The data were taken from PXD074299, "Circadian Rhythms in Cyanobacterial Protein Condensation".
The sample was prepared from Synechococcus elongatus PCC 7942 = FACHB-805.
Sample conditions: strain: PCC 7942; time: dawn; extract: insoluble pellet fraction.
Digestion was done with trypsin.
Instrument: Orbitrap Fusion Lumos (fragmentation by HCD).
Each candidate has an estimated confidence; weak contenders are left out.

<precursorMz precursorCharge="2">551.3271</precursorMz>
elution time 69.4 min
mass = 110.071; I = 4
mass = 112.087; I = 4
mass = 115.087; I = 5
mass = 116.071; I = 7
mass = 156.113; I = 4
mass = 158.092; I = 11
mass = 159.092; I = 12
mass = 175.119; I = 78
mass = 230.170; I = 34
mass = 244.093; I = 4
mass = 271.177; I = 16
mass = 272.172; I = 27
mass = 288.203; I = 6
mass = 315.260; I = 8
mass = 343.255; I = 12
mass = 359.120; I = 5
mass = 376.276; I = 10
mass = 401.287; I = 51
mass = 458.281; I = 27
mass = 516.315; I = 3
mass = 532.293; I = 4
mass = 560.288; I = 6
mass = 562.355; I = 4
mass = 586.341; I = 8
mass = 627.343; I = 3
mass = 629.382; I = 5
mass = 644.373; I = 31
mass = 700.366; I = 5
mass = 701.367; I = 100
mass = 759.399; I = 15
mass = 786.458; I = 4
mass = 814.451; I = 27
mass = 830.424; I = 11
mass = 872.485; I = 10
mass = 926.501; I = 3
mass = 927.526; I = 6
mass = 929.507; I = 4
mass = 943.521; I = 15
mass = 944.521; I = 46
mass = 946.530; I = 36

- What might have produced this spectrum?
  (+229.16)-LDQDILR
Match confidence: 0.99

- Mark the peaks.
  immonium R-NH3 at 112.087 | y1-NH3 at 158.092 | y1 at 175.119 | intact tag at 230.170 | int(DQ) at 244.093 | y2-NH3 at 271.177 | y2 at 288.203 | a1 at 315.260 | b1 at 343.255 | int(DQD) at 359.120 | y3 at 401.287 | b2 at 458.281 | y4 at 516.315 | b3 at 586.341 | y5-NH3 at 627.343 | y5 at 644.373 | b4 at 701.367 | y6 at 759.399 | a5 at 786.458 | b5 at 814.451

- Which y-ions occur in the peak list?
  y1, y2, y3, y4, y5 and y6.

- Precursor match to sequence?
  The calculated value is m/z 551.3269, and the resulting error is +0.3 ppm.

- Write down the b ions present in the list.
  b1, b2, b3, b4 and b5.